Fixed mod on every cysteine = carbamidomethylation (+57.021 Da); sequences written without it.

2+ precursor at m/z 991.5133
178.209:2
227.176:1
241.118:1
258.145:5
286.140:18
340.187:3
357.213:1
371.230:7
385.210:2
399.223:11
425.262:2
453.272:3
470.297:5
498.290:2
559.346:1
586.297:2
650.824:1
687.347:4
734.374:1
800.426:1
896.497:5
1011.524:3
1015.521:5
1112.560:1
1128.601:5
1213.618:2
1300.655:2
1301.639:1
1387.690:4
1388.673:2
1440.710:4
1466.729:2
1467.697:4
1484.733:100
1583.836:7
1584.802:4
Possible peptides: {"N[Deamidated]GLLVPSSTTDTELQHIR": "toss-up", "N[Deamidated]GLIVPSSTTDTELQHIR": "toss-up"}
Neutral mass: 1981.012 Da
Marked peaks for the first candidate:
227.176 → internal-LL
258.145 → a3
286.140 → b3
371.230 → a4
399.223 → b4
425.262 → y3
470.297 → a5
498.290 → b5
650.824 → y11++
896.497 → y7
1011.524 → y8
1112.560 → y9
1213.618 → y10
1300.655 → y11
1387.690 → y12
1466.729 → y13-H2O
1467.697 → y13-NH3
1484.733 → y13

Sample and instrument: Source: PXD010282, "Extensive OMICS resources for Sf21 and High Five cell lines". Organisms in this study: Spodoptera frugiperda and Trichoplusia ni. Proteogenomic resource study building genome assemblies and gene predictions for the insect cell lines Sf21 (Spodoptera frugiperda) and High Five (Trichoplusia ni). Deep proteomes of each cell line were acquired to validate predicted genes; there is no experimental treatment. Experimental condition: strain: High Five; material: cells; extract: tryptic peptides, high pH reversed-phase prefractionated; method: MaxQuant Andromeda peak list, HCD FTMS. The proteins were cleaved with trypsin. Where isotope peaks gave a fragment's charge, it was converted to its singly charged m/z.